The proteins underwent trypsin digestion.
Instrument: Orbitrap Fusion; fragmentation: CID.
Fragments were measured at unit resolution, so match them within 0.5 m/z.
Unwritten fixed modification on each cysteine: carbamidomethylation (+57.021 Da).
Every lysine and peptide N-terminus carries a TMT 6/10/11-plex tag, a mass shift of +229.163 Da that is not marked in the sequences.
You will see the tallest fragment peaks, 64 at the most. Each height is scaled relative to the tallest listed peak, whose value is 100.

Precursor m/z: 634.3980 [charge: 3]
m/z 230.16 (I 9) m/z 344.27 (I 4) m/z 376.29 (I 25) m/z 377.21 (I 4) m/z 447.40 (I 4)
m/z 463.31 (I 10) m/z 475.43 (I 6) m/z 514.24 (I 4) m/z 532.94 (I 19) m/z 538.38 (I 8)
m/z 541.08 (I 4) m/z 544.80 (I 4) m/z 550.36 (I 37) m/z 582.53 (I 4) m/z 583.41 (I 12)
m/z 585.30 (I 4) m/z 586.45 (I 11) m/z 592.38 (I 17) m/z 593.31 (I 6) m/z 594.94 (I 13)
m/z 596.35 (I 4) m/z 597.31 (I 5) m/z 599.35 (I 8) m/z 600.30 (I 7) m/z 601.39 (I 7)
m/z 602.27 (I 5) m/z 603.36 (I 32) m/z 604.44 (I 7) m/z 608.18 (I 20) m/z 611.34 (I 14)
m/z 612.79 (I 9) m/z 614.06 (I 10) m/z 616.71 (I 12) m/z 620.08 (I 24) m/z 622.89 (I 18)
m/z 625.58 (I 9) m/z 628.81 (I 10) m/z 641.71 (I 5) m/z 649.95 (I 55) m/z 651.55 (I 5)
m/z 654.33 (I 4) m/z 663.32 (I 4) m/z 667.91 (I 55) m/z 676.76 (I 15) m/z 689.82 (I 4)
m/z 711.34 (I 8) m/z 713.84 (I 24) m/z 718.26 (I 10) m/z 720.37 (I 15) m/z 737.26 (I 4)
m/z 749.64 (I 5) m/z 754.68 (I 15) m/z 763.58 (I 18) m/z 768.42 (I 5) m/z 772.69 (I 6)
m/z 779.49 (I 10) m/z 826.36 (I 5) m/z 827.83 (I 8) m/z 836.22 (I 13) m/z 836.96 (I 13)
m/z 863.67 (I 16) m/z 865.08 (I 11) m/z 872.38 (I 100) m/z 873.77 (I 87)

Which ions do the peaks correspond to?
376.29 -> y1; 475.43 -> y2; 603.36 -> y3; 718.26 -> y4; 538.38 -> y5++; 594.94 -> y6++; 651.55 -> y7++; 779.49 -> y9++; 344.27 -> b1; 592.38 -> b6++; 649.95 -> b7++; 713.84 -> b8++; 763.58 -> b9++; 754.68 -> b9-H2O++; 583.41 -> b3-NH3 or b6-H2O++; 377.21 -> y1 13C; 604.44 -> y3 13C

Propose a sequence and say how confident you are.
#1 NQQILKDQVK: 99%

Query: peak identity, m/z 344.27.
m/z 344.27 is assigned as b1, that is, the first residue (N), charge 1+.

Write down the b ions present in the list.
b1, b6, b7, b8 and b9.

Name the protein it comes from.
Early endosome antigen 1 (EEA1, Q15075), residues 1192 to 1201.

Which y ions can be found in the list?
y1, y2, y3, y4, y5, y6, y7 and y9.